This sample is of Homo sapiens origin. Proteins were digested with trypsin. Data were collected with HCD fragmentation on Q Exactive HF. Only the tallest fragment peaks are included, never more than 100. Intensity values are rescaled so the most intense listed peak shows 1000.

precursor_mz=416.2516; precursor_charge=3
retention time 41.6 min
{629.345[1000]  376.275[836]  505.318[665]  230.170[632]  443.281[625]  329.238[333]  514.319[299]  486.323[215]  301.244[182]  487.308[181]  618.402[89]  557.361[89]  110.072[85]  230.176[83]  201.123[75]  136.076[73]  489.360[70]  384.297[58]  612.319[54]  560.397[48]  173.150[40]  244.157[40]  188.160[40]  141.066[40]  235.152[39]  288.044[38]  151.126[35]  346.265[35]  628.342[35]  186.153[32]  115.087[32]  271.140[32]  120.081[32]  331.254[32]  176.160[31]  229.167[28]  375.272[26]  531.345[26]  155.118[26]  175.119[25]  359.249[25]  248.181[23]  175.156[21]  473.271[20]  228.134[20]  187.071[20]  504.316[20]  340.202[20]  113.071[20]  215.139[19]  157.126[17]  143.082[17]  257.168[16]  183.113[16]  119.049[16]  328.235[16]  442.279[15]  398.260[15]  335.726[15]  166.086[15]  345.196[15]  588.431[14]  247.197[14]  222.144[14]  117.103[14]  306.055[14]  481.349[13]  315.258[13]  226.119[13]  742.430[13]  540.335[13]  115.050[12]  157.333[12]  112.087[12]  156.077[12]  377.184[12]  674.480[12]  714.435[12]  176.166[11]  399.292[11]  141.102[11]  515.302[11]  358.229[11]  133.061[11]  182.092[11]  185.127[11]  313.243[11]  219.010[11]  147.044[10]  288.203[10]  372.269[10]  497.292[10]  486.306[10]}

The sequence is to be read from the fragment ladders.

The precursor is at m/z 416.2516, its charge is 3+, and its neutral mass is 1245.733 Da.

y ions, from the C-terminus, starting at water plus a proton (19.018):
y1 376.275: +357.257 = K(+229.16)
y2 505.318: +129.043 = E
y3 618.402: +113.084 = L/I
Delta (MH+ - last y): 628.34 = a gap, not read here

b series, read from the N-terminus, beginning at a proton (1.007):
b1 329.238: +328.231 = V with the terminal +229.16
b2 443.281: +114.043 = N
b3 514.319: +71.038 = A
b4 629.345: +115.026 = D
b5 742.430: +113.085 = L/I
Beyond the last b ion, up to the whole peptide (MH+, less water): 486.30 = a gap consistent with E + K(+229.16)

Calculated mass 1245.733 Da; matched peptide (+229.16)-VNADIEK(+229.16). The masses do not tell L from I, so that choice is not read from the ladders.

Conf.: 0.99
Annotation:
ion	m/z
y1	376.275
y2	505.318
y3	618.402
b1	329.238
b2	443.281
b3	514.319
b4	629.345
b5	742.430
y1-17	359.249
y2-18	487.308
y2-18^2+	244.157
b3-17	497.292
b4-17	612.319
a1	301.244
a3	486.323
a5	714.435
int AD	187.071
cleaved tag	230.170